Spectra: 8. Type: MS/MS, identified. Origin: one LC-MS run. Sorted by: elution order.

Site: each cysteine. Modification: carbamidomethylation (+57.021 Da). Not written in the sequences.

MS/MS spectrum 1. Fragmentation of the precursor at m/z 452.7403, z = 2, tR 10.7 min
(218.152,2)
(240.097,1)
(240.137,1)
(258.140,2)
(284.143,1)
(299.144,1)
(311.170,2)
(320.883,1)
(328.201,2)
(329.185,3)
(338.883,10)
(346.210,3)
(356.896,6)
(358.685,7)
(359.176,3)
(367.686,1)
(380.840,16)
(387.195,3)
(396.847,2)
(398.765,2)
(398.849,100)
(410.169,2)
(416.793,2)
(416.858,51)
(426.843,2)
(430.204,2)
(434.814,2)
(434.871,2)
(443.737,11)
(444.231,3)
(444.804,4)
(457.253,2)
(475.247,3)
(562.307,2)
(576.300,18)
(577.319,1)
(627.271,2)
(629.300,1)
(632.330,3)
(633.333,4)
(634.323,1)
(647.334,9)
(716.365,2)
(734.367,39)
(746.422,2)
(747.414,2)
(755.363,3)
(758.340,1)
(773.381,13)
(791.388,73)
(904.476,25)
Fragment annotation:
218.152 → y2 +AK
346.210 → y3 +Q
475.247 → y4 +E
576.300 → y5 +T
647.334 → y6 +A
734.367 → y7 +S
367.686 → y7²⁺
791.388 → y8 +G
258.140 → b3 +IGS
329.185 → b4 +A
716.365 → y7-H2O
358.685 → y7-H2O²⁺
359.176 → y7-NH3²⁺
773.381 → y8-H2O
387.195 → y8-H2O²⁺
240.137 → b3-H2O
311.170 → b4-H2O
443.737 → precursor-H2O²⁺
444.231 → precursor-NH3²⁺
904.476 → precursor
Best candidate: IGSATEQAK - 99%
Molecular formula: C37H65N11O15 | Monoisotopic mass: 903.4662 Da

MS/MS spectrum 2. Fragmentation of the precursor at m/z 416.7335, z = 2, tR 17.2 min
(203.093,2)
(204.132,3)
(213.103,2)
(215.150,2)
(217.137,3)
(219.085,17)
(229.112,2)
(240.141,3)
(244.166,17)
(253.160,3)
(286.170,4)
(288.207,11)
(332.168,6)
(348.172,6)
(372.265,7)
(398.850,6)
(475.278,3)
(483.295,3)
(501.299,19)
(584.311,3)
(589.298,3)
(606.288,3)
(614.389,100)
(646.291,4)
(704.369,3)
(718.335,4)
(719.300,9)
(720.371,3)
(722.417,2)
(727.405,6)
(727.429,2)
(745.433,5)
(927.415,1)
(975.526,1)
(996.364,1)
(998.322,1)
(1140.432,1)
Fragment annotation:
244.166 → y2 +PK
372.265 → y3 +K
501.299 → y4 +E
614.389 → y5 +L
745.433 → y6 +M
332.168 → b3 +SML
589.298 → b5 +EK
483.295 → y4-H2O
727.429 → y6-H2O
Best candidate: SMLEKPK - 99%
Molecular formula: C36H65N9O11S | Monoisotopic mass: 831.4524 Da

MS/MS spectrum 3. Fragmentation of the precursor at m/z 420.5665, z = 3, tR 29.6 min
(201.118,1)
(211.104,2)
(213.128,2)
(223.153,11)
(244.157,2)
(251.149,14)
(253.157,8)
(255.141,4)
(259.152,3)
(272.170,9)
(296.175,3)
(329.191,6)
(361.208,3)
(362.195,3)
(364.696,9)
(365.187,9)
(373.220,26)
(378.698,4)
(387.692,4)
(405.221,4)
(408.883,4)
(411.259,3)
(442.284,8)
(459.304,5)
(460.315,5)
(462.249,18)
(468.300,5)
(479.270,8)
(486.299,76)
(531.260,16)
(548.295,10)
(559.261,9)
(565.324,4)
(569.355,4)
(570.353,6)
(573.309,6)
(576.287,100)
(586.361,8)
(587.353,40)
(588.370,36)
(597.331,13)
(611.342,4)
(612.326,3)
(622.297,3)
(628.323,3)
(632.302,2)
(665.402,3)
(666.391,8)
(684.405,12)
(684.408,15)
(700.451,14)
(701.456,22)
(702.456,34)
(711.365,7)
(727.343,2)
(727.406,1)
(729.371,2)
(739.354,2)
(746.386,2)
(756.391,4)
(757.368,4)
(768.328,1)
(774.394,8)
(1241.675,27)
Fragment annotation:
272.170 → y2 +PR
373.220 → y3 +T
486.299 → y4 +I
587.353 → y5 +T
684.405 → y6 +P
405.221 → b3 +RFT
462.249 → b4 +G
576.287 → b5 +N
774.394 → b7 +PT
387.692 → b7²⁺
255.141 → y2-NH3
468.300 → y4-H2O
666.391 → y6-H2O
559.261 → b5-NH3
756.391 → b7-H2O
757.368 → b7-NH3
378.698 → b7-H2O²⁺
548.295 → a5
Best candidate: RFTGNPTITPR - 99%
Molecular formula: C55H90N18O16 | Monoisotopic mass: 1258.6782 Da

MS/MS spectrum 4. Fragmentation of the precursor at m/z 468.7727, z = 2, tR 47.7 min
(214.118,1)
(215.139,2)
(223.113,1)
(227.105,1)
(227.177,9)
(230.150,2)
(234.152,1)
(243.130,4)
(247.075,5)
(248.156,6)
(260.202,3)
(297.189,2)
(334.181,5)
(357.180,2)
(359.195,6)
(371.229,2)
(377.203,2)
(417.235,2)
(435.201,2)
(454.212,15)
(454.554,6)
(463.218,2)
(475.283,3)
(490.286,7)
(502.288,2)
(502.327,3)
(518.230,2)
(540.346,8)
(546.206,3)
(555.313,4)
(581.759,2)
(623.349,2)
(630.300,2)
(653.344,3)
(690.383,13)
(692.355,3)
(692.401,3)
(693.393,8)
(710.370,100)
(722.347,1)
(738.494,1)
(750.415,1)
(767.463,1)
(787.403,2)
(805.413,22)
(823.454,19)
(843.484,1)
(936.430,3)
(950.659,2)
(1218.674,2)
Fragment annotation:
248.156 → y2 +TK
377.203 → y3 +E
490.286 → y4 +L
653.344 → y5 +Y
710.370 → y6 +G
823.454 → y7 +L
227.177 → b2 +LL
230.150 → y2-H2O
359.195 → y3-H2O
692.355 → y6-H2O
463.218 → int GYLE
Best candidate: LLGYLETK - 99%
Molecular formula: C44H73N9O13 | Monoisotopic mass: 935.5328 Da

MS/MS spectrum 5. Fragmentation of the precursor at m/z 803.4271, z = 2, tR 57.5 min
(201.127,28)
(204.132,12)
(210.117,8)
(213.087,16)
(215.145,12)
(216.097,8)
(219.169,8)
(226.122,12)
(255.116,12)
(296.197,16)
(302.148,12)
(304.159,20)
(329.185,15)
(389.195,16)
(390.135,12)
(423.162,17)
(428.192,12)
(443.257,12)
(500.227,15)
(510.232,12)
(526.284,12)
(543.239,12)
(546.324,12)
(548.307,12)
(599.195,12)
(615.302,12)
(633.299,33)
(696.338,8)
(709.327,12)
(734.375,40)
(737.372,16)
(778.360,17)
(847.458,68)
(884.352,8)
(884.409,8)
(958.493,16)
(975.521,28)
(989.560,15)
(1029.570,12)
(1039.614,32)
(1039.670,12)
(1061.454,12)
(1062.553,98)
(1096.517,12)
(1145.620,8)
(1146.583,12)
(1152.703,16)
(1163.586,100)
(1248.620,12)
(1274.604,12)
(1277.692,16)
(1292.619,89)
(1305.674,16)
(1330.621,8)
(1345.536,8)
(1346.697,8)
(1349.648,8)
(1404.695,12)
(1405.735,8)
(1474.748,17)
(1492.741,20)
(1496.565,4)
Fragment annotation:
304.159 → y2 +ER
734.375 → y6
847.458 → y7 +L
975.521 → y8 +Q
1062.553 → y9 +S
1163.586 → y10 +T
1292.619 → y11 +E
1405.735 → y12 +I
1492.741 → y13 +S
201.127 → b2 +IS
443.257 → b4 +IE
615.302 → y5-H2O
958.493 → y8-NH3
1146.583 → y10-NH3
1274.604 → y11-H2O
1474.748 → y13-H2O
296.197 → b3-H2O
526.284 → b5-H2O
329.185 → int SQL
Best candidate: ISIETSQLTSLEER - 90%
Molecular formula: C67H116N18O27 | Monoisotopic mass: 1604.8257 Da

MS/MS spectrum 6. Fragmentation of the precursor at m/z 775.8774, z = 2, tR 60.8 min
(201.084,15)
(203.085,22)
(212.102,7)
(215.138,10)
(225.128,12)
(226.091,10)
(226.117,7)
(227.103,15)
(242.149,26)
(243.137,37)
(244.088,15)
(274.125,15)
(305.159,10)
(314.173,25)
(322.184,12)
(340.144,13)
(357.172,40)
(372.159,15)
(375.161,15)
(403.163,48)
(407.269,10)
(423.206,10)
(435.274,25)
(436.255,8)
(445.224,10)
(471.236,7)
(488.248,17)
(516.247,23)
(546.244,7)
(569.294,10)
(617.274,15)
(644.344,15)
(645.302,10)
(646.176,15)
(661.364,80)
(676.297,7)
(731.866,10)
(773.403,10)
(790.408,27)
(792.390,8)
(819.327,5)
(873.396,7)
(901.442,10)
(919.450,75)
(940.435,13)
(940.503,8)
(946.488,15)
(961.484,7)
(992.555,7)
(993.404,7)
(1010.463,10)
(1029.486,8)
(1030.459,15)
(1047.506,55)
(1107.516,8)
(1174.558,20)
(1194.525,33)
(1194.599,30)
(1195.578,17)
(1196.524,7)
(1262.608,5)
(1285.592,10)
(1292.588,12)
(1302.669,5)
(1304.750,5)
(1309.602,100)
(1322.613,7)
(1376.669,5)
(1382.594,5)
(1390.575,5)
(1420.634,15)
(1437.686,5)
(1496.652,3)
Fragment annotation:
322.184 → y2 +FR
435.274 → y3 +L
661.364 → y5 +PE
790.408 → y6 +E
919.450 → y7 +E
1047.506 → y8 +Q
1309.602 → y10 +DF
242.149 → b2 +LQ
357.172 → b3 +D
305.159 → y2-NH3
644.344 → y5-NH3
901.442 → y7-H2O
1029.486 → y8-H2O
1292.588 → y10-NH3
1420.634 → y11-NH3
340.144 → b3-NH3
227.103 → int EP
Best candidate: LQDFQEEPELFR - 99%
Molecular formula: C70H103N17O23 | Monoisotopic mass: 1549.7413 Da

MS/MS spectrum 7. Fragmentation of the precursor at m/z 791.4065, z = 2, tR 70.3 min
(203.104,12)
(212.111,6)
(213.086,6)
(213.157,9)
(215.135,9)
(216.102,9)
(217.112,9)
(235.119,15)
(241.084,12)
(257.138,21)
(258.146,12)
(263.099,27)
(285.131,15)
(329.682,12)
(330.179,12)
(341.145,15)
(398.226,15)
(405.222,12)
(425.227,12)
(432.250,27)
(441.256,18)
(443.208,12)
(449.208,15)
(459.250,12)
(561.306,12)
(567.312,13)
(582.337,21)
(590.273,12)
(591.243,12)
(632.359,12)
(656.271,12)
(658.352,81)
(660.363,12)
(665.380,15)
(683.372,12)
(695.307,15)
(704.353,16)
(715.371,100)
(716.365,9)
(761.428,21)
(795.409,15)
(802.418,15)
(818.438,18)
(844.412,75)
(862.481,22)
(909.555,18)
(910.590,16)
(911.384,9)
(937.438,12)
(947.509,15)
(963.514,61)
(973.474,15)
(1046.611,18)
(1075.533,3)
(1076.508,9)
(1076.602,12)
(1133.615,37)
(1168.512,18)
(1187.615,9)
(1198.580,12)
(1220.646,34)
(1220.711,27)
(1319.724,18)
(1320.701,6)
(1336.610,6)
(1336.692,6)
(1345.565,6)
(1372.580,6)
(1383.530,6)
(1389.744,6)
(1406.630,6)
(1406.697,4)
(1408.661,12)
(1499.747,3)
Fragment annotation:
761.428 → y6
862.481 → y7 +T
963.514 → y8 +T
1076.602 → y9 +L
1133.615 → y10 +G
567.312 → y10²⁺
1220.646 → y11 +S
1319.724 → y12 +V
660.363 → y12²⁺
263.099 → b2 +FD
449.208 → b4 +VS
258.146 → int SGL
Best candidate: FDVSGLTTEQMLLK - 90%
Molecular formula: C70H116N16O23S | Monoisotopic mass: 1580.8120 Da

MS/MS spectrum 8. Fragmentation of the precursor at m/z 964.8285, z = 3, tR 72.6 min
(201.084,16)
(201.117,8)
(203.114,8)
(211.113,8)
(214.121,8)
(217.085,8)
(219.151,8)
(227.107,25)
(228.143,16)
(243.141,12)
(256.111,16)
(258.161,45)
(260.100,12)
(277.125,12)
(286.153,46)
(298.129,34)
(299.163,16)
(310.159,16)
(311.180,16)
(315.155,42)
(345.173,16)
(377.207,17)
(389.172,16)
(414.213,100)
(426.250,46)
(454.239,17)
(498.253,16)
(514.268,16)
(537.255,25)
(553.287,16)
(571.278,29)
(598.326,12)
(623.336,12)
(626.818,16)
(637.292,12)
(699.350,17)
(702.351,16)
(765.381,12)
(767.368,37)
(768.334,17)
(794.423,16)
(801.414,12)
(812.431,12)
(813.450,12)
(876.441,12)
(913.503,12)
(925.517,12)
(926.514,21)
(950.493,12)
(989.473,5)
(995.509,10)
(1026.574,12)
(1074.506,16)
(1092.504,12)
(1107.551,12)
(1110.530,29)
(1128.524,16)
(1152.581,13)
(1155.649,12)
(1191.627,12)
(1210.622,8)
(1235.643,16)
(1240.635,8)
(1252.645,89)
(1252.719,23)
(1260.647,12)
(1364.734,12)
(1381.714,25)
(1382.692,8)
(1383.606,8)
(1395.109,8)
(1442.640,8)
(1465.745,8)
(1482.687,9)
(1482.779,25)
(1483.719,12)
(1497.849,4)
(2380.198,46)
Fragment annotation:
377.207 → y3 +TEK
514.268 → y4 +H
571.278 → y5 +G
699.350 → y6 +Q
812.431 → y7 +L
925.517 → y8 +I
1026.574 → y9 +T
1252.645 → y11 +PE
1381.714 → y12 +E
1482.779 → y13 +T
2380.198 → y22
286.153 → b2 +VW
414.213 → b3 +Q
553.287 → y5-H2O
794.423 → y7-H2O
1235.643 → y11-NH3
1465.745 → y13-NH3
258.161 → a2
Best candidate: VWQVPEGGLTETLTEPETILQGHTEK - 90%
Molecular formula: C128H202N32O44 | Monoisotopic mass: 2891.4553 Da

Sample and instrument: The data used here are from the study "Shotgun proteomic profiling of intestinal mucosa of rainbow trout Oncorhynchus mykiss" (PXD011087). The sample material stems from Oncorhynchus mykiss. Rainbow trout were bath-exposed to Yersinia ruckeri biotype 1 (CSF007-82) or biotype 2 (A7959-11), or mock-exposed to sterile broth, and the posterior intestinal mucosa was sampled to profile proteome changes. Pools of three fish form three biological replicates per group; these runs are the information-dependent acquisition runs at 3 days post exposure. Sample details: material: posterior intestinal mucosa; treatment: Yersinia ruckeri biotype 2 (A7959-11) bath exposure; time: 3 days post exposure; extract: FASP tryptic digest. The protease used was trypsin. Instrument | TripleTOF 5600.